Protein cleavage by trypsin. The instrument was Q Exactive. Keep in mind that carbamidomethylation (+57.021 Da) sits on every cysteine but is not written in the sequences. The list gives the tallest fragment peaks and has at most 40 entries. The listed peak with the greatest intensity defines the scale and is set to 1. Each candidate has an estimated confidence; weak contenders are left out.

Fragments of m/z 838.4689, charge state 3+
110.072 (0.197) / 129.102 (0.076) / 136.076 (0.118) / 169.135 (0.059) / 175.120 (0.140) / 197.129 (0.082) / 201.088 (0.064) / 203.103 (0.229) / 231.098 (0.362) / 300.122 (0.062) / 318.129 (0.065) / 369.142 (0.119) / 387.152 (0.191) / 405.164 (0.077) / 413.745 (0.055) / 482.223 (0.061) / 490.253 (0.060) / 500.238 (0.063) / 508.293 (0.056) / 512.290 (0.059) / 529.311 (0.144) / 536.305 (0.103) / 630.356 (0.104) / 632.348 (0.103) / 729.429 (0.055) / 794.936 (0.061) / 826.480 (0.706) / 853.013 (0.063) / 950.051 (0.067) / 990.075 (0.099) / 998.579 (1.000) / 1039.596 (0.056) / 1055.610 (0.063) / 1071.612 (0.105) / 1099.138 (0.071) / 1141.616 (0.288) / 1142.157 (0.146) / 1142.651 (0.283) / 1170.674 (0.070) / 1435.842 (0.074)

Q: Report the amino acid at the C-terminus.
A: Arginine, symbol R.

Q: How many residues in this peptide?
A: 24 residues long.

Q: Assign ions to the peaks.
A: y1+ (175.120), y5+ (529.311), y6+ (630.356), y7+ (729.429), y8+ (826.480), y8++ (413.745), y10+ (1039.596), y14+ (1435.842), y16++ (853.013), y18++ (950.051), y19++ (998.579), y22++ (1142.157), b2+ (231.098), b3+ (318.129), b4+ (405.164), b15++ (794.936), y5-NH3+ (512.290), y19-NH3++ (990.075), b3-H2O+ (300.122), b4-H2O+ (387.152), b5-H2O+ (500.238), a2+ (203.103), int. VP-CO (169.135), int. VP (197.129), imm H (110.072), y22++ isotope (1142.651)

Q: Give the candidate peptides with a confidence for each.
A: TESSLPGHLRPSVINVPVTPGISR
Assignment confidence: 0.99

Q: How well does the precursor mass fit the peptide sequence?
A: Error in ppm: +3.5 (calculated m/z 838.4660).

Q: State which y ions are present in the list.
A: y1, y5, y6, y7, y8, y10, y14, y16, y18, y19 and y22.